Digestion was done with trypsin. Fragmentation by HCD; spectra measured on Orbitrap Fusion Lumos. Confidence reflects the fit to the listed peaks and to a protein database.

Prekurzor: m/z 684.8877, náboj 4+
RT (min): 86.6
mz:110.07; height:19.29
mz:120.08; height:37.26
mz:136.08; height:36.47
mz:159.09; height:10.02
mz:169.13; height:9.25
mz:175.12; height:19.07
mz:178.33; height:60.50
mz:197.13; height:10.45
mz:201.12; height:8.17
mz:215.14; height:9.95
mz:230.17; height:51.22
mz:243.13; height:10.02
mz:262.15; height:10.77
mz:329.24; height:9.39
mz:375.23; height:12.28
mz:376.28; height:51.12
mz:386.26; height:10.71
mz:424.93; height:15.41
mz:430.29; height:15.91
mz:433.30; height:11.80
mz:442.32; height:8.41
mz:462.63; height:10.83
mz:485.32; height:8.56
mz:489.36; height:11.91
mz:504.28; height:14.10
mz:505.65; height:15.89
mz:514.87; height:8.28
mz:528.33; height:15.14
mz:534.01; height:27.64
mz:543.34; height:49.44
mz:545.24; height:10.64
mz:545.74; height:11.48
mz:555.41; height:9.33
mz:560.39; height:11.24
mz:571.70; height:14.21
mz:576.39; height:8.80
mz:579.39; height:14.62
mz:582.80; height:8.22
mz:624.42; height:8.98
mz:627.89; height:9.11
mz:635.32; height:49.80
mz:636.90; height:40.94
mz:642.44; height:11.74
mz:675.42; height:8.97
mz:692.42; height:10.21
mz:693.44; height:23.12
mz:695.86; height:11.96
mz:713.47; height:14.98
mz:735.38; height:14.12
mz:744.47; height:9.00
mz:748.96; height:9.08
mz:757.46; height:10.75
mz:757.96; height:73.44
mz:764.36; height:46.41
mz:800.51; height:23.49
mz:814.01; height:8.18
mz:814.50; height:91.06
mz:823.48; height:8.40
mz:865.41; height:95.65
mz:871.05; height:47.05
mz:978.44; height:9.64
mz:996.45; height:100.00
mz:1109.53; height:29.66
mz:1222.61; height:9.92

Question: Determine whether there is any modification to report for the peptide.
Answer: Yes. Present: a TMT 6/10/11-plex tag on K4 and a TMT 6/10/11-plex tag on K5.

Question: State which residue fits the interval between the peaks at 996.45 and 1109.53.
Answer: The interval measures 113.08 and matches leucine or isoleucine (L/I), residue mass 113.08.

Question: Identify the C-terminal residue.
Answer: R, that is, arginine.

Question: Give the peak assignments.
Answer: y1 = 175.12, int. TI-18 = 197.13, b2 = 201.12, int. TI = 215.14, tag ion = 230.17, int. LE = 243.13, y2 = 262.15, y3 = 375.23, b7(3+) = 424.93, b8(3+) = 462.63, y4 = 504.28, b9(3+) = 505.65, b5(2+) = 514.87, b10(3+) = 543.34, b6(2+) = 579.39, b7-18(2+) = 627.89, y5 = 635.32, b7(2+) = 636.90, b8(2+) = 693.44, b9-18(2+) = 748.96, b9(2+) = 757.96, y6 = 764.36, b10(2+) = 814.50, y7 = 865.41, b11(2+) = 871.05, y8-18 = 978.44, y8 = 996.45, y9 = 1109.53, y10 = 1222.61

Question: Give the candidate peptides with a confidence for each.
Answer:
* VTIK[TMT6plex]K[TMT6plex]EDLELIMTEMEISR: 99%

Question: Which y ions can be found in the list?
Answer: y1, y2, y3, y4, y5, y6, y7, y8, y9 and y10.

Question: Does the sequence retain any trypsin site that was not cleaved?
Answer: The chain stayed uncut after K4 and K5, which makes 2.

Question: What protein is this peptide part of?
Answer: Huntingtin-interacting protein K (HYPK, Q9NX55), residues 80 to 98.

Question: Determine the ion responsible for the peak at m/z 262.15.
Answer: m/z: 262.15 | Ion: y2 | Description: the last 2 residues (SR), charge 1+